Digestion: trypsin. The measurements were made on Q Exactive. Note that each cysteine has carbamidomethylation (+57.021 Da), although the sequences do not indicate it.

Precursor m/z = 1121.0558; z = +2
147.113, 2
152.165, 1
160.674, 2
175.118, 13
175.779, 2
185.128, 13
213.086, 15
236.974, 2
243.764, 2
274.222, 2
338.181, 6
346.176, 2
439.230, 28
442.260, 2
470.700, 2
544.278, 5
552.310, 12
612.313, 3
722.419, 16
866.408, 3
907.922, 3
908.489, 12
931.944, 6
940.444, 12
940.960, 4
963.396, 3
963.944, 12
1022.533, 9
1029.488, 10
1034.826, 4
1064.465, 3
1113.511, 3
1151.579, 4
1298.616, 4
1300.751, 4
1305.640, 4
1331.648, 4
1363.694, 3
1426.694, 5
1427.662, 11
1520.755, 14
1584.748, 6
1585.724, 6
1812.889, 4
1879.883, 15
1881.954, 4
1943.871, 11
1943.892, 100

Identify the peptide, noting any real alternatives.
1. IAIPDFGTGAM[Oxidation]ENWGLITYR [99%]

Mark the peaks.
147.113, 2 unknown
152.165, 1 unknown
160.674, 2 unknown
175.118, 13 y1
175.779, 2 unknown
185.128, 13 b2
213.086, 15 internal PD
236.974, 2 unknown
243.764, 2 unknown
274.222, 2 unknown
338.181, 6 y2
346.176, 2 unknown
439.230, 28 y3
442.260, 2 unknown
470.700, 2 unknown
544.278, 5 unknown
552.310, 12 y4
612.313, 3 unknown
722.419, 16 y6
866.408, 3 y15++
907.922, 3 unknown
908.489, 12 y7
931.944, 6 unknown
940.444, 12 unknown
940.960, 4 unknown
963.396, 3 unknown
963.944, 12 y17-NH3++
1022.533, 9 y8
1029.488, 10 unknown
1034.826, 4 unknown
1064.465, 3 unknown
1113.511, 3 unknown
1151.579, 4 y9
1298.616, 4 y10
1300.751, 4 unknown
1305.640, 4 unknown
1331.648, 4 unknown
1363.694, 3 unknown
1426.694, 5 unknown
1427.662, 11 unknown
1520.755, 14 y14-CH4SO
1584.748, 6 y14
1585.724, 6 unknown
1812.889, 4 unknown
1879.883, 15 y17-CH4SO
1881.954, 4 unknown
1943.871, 11 unknown
1943.892, 100 y17

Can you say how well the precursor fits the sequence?
A theoretical m/z of 1121.0541 puts the error at +1.5 ppm.

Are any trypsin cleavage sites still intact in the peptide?
Zero.

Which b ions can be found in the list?
b2.